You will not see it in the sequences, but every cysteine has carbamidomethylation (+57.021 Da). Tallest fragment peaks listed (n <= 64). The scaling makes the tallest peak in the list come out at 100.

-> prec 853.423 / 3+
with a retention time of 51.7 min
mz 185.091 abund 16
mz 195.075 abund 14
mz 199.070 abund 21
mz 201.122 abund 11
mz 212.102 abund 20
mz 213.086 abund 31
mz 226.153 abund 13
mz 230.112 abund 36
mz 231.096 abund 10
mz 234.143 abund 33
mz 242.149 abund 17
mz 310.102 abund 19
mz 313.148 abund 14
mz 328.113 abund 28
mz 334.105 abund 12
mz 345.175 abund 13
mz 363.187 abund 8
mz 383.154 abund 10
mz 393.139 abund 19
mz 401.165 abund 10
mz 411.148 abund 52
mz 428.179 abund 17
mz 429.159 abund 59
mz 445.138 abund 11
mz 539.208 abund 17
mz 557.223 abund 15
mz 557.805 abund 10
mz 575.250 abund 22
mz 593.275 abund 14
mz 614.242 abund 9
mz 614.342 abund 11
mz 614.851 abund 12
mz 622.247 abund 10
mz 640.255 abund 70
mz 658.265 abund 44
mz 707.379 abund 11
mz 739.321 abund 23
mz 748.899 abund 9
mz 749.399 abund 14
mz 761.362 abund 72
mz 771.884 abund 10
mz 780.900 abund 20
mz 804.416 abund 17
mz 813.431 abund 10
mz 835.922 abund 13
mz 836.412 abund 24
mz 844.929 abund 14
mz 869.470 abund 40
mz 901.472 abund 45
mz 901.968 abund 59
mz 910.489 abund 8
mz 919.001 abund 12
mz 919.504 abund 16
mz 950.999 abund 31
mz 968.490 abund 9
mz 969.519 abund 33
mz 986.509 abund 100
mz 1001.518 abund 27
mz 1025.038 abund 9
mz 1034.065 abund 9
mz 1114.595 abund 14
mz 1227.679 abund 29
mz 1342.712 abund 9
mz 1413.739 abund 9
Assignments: 199.070 b2, 201.122 internal TV, 212.102 internal TQ-H2O, 213.086 internal ET-H2O, 226.153 internal KP, 230.112 internal TQ, 231.096 internal ET, 234.143 y2, 242.149 internal LQ, 310.102 b3-H2O, 328.113 b3, 334.105 internal M[Oxidation]AD, 345.175 y3-H2O, 363.187 y3, 401.165 a4, 411.148 b4-H2O, 429.159 b4, 539.208 b5-H2O, 557.223 b5, 557.805 y10++, 593.275 y5, 614.342 y11++, 640.255 b6-H2O, 658.265 b6, 707.379 y13++, 739.321 b7-H2O, 748.899 y14-CH4SO++, 749.399 y14-CH4SO++ isotope, 761.362 y7, 771.884 y14-H2O++, 780.900 y14++, 835.922 y15-H2O++, 836.412 y15-NH3++, 844.929 y15++, 869.470 y16-CH4SO++, 901.472 y16++, 901.968 y16++ isotope, 919.001 y17-CH4SO++, 919.504 y17-CH4SO++ isotope, 950.999 y17++, 968.490 y9-H2O, 969.519 y18-CH4SO++, 986.509 y9, 1001.518 y18++, 1114.595 y10, 1227.679 y11, 1342.712 y12, 1413.739 y13
Call: [Gln->pyro-Glu]-QSETQTVLQM[Oxidation]ADLKPKPATEESK
Confidence: high, 99%
Mods: cyclisation to pyroglutamate on the N-terminus and oxidation on M10
Formula: C108H180N28O41S
Bonds covered: 17 of 22
Source protein: Putative Nitrite oxidoreductase, cytochrome c containing membrane subunit (NITMOv2_3640, A0A0K2GHE3)
Position in protein: 166-188
Organism: Nitrospira moscoviensis
Precursor neutral mass: 2557.247 Da
Order taken from the database: Q1-S2, P15-K16, P17-A18, T19-E20, S22-K23

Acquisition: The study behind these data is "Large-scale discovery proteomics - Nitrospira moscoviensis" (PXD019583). Source organism: Nitrospira moscoviensis. The sample: run type: fraction series; strain: M-1; genome: NZ_CP011801.1; material: cells; medium: NOB mineral salts medium with nitrite; setting: membrane bioreactor, steady state; extract: soluble protein fraction, high pH reversed-phase fractionated; fraction: high pH fraction 4. Enzyme used for proteolysis: trypsin. Spectra from Q Exactive.